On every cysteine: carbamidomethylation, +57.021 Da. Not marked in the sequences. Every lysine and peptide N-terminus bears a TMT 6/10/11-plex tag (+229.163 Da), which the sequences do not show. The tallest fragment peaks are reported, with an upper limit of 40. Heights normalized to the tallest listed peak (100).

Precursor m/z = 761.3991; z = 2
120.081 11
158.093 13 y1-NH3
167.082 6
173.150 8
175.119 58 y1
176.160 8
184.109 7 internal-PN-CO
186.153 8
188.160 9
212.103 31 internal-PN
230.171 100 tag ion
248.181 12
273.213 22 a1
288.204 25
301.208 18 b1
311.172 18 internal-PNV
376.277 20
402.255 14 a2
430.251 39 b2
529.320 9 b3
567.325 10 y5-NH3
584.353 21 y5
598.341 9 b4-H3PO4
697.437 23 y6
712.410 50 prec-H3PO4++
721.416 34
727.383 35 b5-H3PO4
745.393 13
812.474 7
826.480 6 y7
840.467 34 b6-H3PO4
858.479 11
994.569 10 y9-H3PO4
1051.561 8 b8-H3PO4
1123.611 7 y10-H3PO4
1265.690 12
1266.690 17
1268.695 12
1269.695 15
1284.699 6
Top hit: AEVS[Phospho]ELPNVVR (confidence 99%)
Calculated mass: 1520.7803 Da; Mass error: +2.2 ppm; Matched intensity: 70%; Backbone bonds with an ion: 7 of 10; Measured neutral mass: 1520.784 Da; Order not fixed by the main ion series: P7-V10

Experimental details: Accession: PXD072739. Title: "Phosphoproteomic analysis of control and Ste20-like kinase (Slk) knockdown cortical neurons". The sample was prepared from Mus musculus. The sample: material: cultured cortical neurons; time: 14-15 days in vitro; medium: Basal Medium Eagle with B-27, FBS, glucose, L-glutamine; extract: phosphopeptide enrichment; mixed conditions: control vector (channels 126-128C) and Slk knockdown shRNA (channels 129N-131). The digestion used trypsin. MS instrument: Q Exactive | fragmentation: HCD.